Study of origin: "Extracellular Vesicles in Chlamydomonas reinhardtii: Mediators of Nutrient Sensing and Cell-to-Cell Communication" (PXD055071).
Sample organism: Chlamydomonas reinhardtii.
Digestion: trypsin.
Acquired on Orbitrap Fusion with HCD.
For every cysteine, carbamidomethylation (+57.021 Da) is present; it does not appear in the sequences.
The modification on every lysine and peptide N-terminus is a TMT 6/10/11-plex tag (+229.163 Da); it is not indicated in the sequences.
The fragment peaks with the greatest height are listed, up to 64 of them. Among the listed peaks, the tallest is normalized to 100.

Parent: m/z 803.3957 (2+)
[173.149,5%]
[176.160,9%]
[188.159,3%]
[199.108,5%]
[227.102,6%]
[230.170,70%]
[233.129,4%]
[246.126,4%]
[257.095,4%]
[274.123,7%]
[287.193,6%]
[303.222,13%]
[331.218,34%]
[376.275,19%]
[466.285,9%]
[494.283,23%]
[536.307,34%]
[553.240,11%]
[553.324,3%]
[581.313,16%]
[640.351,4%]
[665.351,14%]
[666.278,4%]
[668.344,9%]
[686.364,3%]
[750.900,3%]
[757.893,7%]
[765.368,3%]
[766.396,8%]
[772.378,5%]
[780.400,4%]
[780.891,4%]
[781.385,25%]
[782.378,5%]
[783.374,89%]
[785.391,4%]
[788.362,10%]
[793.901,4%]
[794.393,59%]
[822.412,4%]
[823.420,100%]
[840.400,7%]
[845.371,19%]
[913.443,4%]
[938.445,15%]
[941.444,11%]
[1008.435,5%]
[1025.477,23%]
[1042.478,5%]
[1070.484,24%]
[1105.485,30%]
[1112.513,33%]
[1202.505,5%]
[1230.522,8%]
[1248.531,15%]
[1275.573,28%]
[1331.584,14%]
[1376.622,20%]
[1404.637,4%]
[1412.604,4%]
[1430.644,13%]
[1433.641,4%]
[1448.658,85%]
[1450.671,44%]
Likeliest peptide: TYSSDGTECK
Match confidence: 0.99
Modifications: only the fixed ones | Elemental formula: C61[13C]8H110N14[15N]2O25S | Theoretical neutral mass: 1604.7758 Da | Matched intensity: 61% | Protein's organism: Chlamydomonas reinhardtii | Precursor neutral mass: 1604.777 Da
Explained peaks:
376.275 → y_1
536.307 → y_2
665.351 → y_3
766.396 → y_4
823.420 → y_5
938.445 → y_6
1025.477 → y_7
1112.513 → y_8
1275.573 → y_9
331.218 → b_1
494.283 → b_2
581.313 → b_3
668.344 → b_4
783.374 → b_5
840.400 → b_6
941.444 → b_7
1070.484 → b_8
1230.522 → b_9
765.368 → b_5-H2O
303.222 → a_1
466.285 → a_2
553.324 → a_3
640.351 → a_4
913.443 → a_7
794.393 → prec-H2O 2+
230.170 → cleaved tag